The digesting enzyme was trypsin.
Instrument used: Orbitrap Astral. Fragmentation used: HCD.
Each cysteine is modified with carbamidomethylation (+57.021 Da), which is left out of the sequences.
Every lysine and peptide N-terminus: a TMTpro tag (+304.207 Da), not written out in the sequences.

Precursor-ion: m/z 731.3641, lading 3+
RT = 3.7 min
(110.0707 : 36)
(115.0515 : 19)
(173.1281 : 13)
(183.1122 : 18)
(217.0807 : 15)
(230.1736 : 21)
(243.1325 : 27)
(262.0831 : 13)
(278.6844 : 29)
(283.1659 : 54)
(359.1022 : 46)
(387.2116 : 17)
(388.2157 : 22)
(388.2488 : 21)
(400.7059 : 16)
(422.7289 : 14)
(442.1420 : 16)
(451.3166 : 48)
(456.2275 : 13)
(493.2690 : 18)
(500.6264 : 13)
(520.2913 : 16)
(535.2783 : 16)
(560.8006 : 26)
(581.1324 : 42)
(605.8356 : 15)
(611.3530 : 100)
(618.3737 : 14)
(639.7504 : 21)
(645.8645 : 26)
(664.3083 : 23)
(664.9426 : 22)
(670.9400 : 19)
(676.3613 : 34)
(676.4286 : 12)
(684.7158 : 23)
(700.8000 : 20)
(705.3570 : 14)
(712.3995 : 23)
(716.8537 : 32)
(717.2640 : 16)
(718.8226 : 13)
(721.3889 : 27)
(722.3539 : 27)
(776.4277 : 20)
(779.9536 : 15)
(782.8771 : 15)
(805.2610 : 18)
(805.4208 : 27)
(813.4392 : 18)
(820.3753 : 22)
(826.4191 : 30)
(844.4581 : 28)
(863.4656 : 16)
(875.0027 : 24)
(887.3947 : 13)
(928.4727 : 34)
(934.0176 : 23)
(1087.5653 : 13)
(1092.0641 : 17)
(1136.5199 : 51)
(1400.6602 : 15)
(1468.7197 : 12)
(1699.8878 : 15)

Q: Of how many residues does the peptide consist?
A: The peptide is 13 residues long.

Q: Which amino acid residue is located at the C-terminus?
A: Lysine, symbol K.

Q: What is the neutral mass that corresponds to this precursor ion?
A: 2191.070 Da [(m/z − 1.00728) × 3].

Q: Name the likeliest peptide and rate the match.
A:
- ENQVSIECDTTCK (confidence 99%)

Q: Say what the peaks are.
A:
- y2+, 611.35
- y1+, 451.32
- y5+, 928.47
- b3+, 676.36
- b5-H2O+, 844.46
- y3+, 712.40
- y4+, 813.44
- y9-NH3+, 1400.66
- y5-NH3++, 456.23
- b7-NH3+, 1087.57

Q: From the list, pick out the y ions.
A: y1, y2, y3, y4 and y5.

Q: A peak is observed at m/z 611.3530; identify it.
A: Peak at m/z 611.3530, assigned y2+: the last 2 residues (CK), charge 1+.

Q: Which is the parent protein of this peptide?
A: NF-X1-type zinc finger protein NFXL1 (NFXL1, Q6ZNB6), residues 816 to 828.

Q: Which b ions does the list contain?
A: b3.